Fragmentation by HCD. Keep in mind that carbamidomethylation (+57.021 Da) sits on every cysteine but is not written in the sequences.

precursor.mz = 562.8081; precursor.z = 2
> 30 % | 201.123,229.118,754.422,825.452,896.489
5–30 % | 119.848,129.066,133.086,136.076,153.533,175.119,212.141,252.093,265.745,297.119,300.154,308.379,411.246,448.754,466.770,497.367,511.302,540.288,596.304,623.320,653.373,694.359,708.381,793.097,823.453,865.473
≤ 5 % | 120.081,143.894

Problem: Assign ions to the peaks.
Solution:
mz,ion
175.119,y1
411.246,y3
540.288,y4
653.373,y5
754.422,y6
825.452,y7
896.489,y8
448.754,y8(2+)
229.118,b2
300.154,b3
201.123,a2

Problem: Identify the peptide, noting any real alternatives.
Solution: DIAATLEHVR
How sure: confident
Other candidates: none found

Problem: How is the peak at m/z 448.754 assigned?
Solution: m/z 448.754 is identified as y8(2+), representing the last 8 residues (AATLEHVR), charge 2+.

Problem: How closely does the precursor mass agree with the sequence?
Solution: The calculated m/z equals 562.8066; accordingly, the error equals +2.7 ppm.

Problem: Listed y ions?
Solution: y1, y3, y4, y5, y6, y7 and y8.

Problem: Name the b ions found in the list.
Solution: b2 and b3.